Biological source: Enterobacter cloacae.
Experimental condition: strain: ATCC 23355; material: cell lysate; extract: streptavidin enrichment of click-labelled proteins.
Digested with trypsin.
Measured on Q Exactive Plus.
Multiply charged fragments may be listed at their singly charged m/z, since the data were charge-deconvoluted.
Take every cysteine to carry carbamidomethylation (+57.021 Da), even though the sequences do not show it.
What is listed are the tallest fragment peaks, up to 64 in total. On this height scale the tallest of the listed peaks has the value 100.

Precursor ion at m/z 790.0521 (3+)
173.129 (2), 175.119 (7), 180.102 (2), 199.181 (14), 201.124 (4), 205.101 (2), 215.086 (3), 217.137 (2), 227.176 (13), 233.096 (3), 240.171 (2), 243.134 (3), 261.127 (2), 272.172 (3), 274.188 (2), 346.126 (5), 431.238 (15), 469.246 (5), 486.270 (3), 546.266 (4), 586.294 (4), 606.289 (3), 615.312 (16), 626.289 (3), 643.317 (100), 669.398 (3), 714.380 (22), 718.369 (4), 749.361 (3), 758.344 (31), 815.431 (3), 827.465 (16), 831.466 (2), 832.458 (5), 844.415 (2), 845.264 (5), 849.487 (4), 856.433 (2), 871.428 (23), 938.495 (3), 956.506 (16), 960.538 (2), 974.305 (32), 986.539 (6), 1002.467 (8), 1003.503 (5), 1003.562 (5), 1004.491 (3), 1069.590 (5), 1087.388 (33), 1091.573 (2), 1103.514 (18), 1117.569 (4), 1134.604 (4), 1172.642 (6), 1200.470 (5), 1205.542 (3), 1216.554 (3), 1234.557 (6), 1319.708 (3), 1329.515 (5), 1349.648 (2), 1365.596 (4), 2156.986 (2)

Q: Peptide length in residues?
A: Residue count: 20.

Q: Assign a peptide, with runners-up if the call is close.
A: LILSNQYK(carb)MMTMLDPDNAAR [90%]

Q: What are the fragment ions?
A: 175.119: y1; 431.238: y4; 546.266: y5; 643.317: y6; 758.344: y7; 871.428: y8; 1002.467: y9; 1103.514: y10; 1234.557: y11; 1365.596: y12; 227.176: b2; 669.398: b6; 832.458: b7; 1003.562: b8; 1134.604: b9; 749.361: b12^2; 626.289: y6-17; 1216.554: y11-18; 815.431: b7-17; 986.539: b8-17; 1117.569: b9-17; 1349.648: b11-17; 199.181: a2; 173.129: LS-28 internal; 201.124: LS internal; 205.101: MT-28 internal; 215.086: MT-18 internal; 233.096: MT internal

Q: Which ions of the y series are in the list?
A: y1, y4, y5, y6, y7, y8, y9, y10, y11 and y12.

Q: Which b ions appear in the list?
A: b2, b6, b7, b8, b9 and b12.

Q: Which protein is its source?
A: UPF0304 protein HWQ14_12060 (HWQ14_12060, A0A7H8UEU1), residues 9 to 28 (other genes whose proteins hold it: 2).